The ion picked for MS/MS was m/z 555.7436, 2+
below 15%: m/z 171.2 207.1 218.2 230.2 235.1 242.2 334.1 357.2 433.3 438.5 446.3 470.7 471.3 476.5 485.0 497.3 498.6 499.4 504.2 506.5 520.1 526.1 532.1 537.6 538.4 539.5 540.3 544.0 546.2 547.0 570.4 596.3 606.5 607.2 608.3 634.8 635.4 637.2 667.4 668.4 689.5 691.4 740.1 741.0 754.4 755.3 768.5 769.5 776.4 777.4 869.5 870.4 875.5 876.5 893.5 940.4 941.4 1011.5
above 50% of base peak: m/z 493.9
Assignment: VAADFGC[Carbamidomethyl]GDAK, 0.99
Mods: carbamidomethylation on C7
Chemical formula: C46H71N13O17S
Theoretical neutral mass: 1109.4812 Da
Precursor mass error: -7.7 ppm
Bond coverage: 4 of 10
Organism: Chlamydomonas reinhardtii
Order not fixed by the main ion series: V1-A2, G6-K11
Peak labels:
547.0  precursor-H2O(2+)
940.4  y9
607.2  y6
754.4  y7
941.4  y9 isotope
869.5  y8
875.5  b9-H2O
470.7  y9(2+)
876.5  b9-H2O isotope
870.4  y8 isotope
755.3  y7 isotope
608.3  y6 isotope

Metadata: This one is from Chlamydomonas reinhardtii. Recorded for this sample: run type: fraction series; strain: UTEX 2337 (cell wall-less); material: whole cells; extract: nuclear extract (CelLytic PN kit); method: size exclusion fractionation (BioSep-SEC-s4000), Orbitrap Fusion; fraction: 34. Protease: trypsin. Expect fragment mass errors of up to 0.5 m/z.